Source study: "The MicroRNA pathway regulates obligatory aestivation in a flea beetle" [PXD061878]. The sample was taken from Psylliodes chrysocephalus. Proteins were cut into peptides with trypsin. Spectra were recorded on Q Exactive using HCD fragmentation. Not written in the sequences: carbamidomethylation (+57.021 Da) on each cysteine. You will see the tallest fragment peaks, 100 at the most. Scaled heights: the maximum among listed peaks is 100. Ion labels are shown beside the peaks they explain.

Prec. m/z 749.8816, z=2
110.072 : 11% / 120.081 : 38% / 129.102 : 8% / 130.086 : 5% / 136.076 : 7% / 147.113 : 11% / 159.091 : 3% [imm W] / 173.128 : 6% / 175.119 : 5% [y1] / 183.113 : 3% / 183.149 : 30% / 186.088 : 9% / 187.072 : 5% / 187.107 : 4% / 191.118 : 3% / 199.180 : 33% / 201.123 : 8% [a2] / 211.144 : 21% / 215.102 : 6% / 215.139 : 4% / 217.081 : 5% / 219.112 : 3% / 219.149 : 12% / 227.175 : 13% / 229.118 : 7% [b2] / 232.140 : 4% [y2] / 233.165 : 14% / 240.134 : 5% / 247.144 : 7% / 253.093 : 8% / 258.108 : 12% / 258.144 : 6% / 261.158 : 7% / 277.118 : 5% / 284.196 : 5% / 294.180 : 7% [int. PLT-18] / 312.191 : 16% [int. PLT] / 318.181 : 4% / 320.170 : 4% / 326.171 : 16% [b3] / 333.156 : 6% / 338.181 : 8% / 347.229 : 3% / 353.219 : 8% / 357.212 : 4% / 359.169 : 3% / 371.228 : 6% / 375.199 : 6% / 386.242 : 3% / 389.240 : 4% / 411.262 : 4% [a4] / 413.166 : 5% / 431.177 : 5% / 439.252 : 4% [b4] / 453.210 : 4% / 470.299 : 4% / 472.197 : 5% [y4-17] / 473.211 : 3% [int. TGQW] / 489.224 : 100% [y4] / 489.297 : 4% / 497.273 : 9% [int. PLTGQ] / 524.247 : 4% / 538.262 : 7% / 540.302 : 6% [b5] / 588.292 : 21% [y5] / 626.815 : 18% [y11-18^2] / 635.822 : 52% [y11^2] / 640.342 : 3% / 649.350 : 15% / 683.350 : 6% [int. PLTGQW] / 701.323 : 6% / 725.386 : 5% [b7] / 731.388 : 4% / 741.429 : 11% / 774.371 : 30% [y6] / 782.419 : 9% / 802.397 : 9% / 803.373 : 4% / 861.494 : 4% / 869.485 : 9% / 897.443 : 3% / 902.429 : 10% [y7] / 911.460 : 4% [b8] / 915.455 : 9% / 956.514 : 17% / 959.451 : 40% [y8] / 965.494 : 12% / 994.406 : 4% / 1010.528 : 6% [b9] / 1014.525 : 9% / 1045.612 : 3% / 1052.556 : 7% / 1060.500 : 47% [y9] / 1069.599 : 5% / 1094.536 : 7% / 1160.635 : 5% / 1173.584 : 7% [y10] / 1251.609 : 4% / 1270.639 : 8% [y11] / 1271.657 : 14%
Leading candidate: LDPLTGQWVPCGR 0.90
Modifications: only the fixed ones | Theoretical neutral mass: 1497.7398 Da | Matched intensity: 44% | Bonds covered: 10 of 12 | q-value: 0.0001 | Residues the ladder does not order: L1-D2, P10-C11
Probably co-isolated: DVSEISGAPEILGGR (2+, m/z 750.39): b2 at 215.102; b4 at 431.177; y7 at 741.429; y9 at 869.485; y10 at 956.514; y11 at 1069.599